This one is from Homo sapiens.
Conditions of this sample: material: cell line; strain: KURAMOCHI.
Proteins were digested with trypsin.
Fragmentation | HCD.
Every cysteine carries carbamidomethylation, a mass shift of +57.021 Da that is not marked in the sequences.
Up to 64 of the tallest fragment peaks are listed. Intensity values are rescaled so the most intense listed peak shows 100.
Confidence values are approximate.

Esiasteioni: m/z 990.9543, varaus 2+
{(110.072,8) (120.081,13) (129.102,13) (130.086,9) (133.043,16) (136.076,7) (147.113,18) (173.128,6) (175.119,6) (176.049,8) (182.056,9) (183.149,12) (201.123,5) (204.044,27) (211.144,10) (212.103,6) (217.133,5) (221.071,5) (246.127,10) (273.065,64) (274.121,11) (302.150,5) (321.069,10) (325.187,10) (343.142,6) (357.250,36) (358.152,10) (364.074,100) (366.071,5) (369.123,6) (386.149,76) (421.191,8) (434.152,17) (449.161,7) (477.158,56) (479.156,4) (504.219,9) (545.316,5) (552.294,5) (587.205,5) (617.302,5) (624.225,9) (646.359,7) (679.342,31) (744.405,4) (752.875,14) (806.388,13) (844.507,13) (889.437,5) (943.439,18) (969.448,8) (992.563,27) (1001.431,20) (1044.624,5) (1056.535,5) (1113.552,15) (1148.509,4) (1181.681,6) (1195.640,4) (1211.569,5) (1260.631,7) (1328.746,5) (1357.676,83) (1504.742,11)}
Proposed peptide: (carb)-CCLFPFGLHCTGMPIK (confidence 0.99)
Chemical formula: C87H133N23O22S4; Calculated mass: 1979.8878 Da; Mass error: +3.1 ppm; Matched intensity: 59%; Protein match: Leucine--tRNA ligase, cytoplasmic (LARS1, Q9P2J5); Position in protein: 83-98; Species: Homo sapiens
Matched peaks:
y1 +K 147.113
y3 +PI 357.250
y5 +GM 545.316
y6 +T 646.359
y7 +C 806.388
y9 +LH 1056.535
y10 +G 1113.552
y11 +F 1260.631
y12 +P 1357.676
y12++ 679.342
y13 +F 1504.742
y13++ 752.875
y15++ +CL 889.437
b1 +(carb)-C 204.044
b2 +C 364.074
b3 +L 477.158
b4 +F 624.225
y1-H2O 129.102
y1-NH3 130.086
a1 176.049
a3 449.161
PI-CO internal 183.149
PI internal 211.144
CL-CO internal 246.127
CL internal 274.121
PFG internal 302.150
CLF internal 421.191
PFGLH internal 552.294
H immonium 110.072
F immonium 120.081
C(cam) immonium 133.043